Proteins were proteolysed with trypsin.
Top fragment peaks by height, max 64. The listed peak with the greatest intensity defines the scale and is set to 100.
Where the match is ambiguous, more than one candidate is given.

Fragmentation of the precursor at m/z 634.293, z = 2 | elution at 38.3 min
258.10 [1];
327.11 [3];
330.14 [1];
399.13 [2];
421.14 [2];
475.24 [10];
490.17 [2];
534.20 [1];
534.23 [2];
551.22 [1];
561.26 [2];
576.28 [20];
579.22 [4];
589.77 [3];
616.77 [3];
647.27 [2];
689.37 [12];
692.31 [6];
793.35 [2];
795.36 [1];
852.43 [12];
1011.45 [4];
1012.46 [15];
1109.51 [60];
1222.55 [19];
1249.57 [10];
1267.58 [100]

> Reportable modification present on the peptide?
Yes. To be listed: carbamidomethylation on the N-terminus and carbamidomethylation on C3.

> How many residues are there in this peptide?
Peptide length = 10 residues.

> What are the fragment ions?
1267.58 -> prec, 1109.51 -> y9, 576.28 -> y5, 1012.46 -> y8, 689.37 -> y6, 852.43 -> y7, 475.24 -> y4, 692.31 -> b5, 579.22 -> b4, 534.23 -> internal PC(+57.02)YI, 793.35 -> b6, 551.22 -> a4

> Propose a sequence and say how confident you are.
{"(+57.02)-TPC(+57.02)YITGWGR": "good"}

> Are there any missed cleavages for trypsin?
No missed cleavages.

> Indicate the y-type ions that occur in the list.
y4, y5, y6, y7, y8 and y9.

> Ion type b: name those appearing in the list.
b4, b5 and b6.

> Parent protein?
Chymotrypsin-like elastase family member 3A (CELA3A, P09093, Homo sapiens), residues 155 to 164; it is shared, with other genes numbering 1.